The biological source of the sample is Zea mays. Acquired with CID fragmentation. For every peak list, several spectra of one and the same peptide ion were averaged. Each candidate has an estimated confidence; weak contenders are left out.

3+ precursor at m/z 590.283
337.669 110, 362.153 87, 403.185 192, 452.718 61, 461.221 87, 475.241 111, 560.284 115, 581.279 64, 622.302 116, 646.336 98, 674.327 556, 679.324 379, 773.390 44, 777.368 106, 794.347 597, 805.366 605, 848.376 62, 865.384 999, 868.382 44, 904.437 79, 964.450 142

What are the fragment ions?
865.384 y7, 805.366 b7, 794.347 y6, 674.327 b6, 679.324 y5, 403.185 b7++, 964.450 y8, 622.302 y4, 560.284 b5, 475.241 y3, 337.669 b6++, 777.368 a7, 646.336 a6, 362.153 b3, 461.221 b4, 904.437 b8, 452.718 b8++

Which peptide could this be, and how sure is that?
SHHVVNMVADGFNWR
Reliability: near certain

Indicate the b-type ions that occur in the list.
b3, b4, b5, b6, b7 and b8.

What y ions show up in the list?
y3, y4, y5, y6, y7 and y8.

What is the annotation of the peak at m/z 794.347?
m/z 794.347: y6, the last 6 residues (DGFNWR), charge 1+.